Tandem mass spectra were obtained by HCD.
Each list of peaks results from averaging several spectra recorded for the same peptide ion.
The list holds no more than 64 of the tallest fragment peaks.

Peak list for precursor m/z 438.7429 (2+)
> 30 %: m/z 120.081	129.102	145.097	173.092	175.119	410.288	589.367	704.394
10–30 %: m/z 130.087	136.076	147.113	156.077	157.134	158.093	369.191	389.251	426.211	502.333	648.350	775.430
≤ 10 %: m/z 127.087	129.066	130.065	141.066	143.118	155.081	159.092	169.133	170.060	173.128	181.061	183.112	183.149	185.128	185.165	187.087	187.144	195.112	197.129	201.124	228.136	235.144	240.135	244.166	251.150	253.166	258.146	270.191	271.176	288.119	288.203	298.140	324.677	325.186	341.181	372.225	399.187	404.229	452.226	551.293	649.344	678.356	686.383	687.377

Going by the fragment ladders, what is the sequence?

The precursor appears at m/z 438.7429 with charge 2+; its neutral mass is 875.471 Da.

y-ion ladder, read starting at the C-terminus, from H2O plus a proton (19.018):
y1 175.119: +156.101 = R
y2 288.203: +113.084 = L/I
y3 389.251: +101.048 = T
y4 502.333: +113.082 = L/I
y5 589.367: +87.034 = S
y6 704.394: +115.027 = D
y7 775.430: +71.036 = A
Step from the last y ion to MH+: 101.05 = T

From the N-terminus, the b series, with one proton (1.007) as its origin:
b2 173.092: +172.085 = perhaps A + T (order unknown)
b3 288.119: +115.027 = D

Peptide: TADSLTLR | calculated mass: 875.471 Da. Telling L from I takes more than these masses.

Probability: 99%
Peak annotations: {"145.097": "a2", "155.081": "b2-18", "158.093": "y1-17", "173.092": "b2", "173.128": "SL-28 internal", "175.119": "y1", "183.112": "SL-18 internal", "201.124": "SL internal", "270.191": "y2-18", "271.176": "y2-17", "288.119": "b3", "288.203": "y2", "372.225": "y3-17", "389.251": "y3", "502.333": "y4", "589.367": "y5", "686.383": "y6-18", "687.377": "y6-18 13C", "704.394": "y6", "775.430": "y7"}